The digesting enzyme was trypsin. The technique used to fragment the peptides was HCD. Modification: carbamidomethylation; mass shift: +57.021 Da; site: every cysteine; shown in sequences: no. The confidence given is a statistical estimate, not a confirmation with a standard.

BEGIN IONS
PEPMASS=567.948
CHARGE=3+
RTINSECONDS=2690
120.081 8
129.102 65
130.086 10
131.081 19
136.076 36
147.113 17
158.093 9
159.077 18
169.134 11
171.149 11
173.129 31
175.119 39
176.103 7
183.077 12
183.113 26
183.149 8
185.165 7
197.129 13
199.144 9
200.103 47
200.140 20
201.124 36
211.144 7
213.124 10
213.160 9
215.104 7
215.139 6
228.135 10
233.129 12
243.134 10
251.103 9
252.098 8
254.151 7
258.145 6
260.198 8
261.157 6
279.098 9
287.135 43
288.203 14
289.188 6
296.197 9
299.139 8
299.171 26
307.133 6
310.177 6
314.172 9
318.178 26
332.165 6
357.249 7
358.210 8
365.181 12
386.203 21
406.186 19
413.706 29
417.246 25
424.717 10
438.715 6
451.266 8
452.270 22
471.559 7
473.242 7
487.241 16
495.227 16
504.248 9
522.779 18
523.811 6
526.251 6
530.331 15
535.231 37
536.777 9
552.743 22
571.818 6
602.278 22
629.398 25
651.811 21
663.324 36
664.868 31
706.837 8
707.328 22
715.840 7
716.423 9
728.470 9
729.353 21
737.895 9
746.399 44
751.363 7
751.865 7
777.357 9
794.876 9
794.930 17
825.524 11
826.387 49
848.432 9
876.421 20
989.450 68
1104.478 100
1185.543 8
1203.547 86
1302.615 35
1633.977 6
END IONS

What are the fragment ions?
{"y1 +R": 175.119, "y3 +AC": 406.186, "y4 +E": 535.231, "y5 +K": 663.324, "y5(2+)": 332.165, "y6 +Y": 826.387, "y7 +Y": 989.450, "y7(2+)": 495.227, "y8 +D": 1104.478, "y8(2+)": 552.743, "y9 +V": 1203.547, "y9(2+)": 602.278, "y10 +V": 1302.615, "y10(2+)": 651.811, "y11(2+) +Q": 715.840, "y12(2+) +A": 751.363, "y13(2+) +S": 794.876, "b2 +IS": 201.124, "y1-NH3": 158.093, "y9-H2O": 1185.543, "y11-H2O(2+)": 706.837, "y11-NH3(2+)": 707.328, "b2-H2O": 183.113, "b3-H2O": 254.151, "a2": 173.129, "internal SA-CO": 131.081, "internal SA": 159.077, "internal VV-CO": 171.149, "internal VV": 199.144, "internal AQ": 200.103, "internal QV-CO": 200.140, "internal VD": 215.104, "internal QV": 228.135, "internal DY-CO": 251.103, "internal KE": 258.145, "internal DY": 279.098, "internal SAQ": 287.135, "internal AQV": 299.171, "internal VVD": 314.172, "internal SAQV": 386.203, "immonium Y": 136.076, "y12(2+)+i": 751.865}

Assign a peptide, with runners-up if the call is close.
  ISAQVVDYYKEACR | firm, 99%

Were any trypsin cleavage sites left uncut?
missed=1; after K10.

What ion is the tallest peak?
m/z 1104.478, ion y8, the last 8 residues (DYYKEACR), charge 1+.

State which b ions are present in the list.
b2.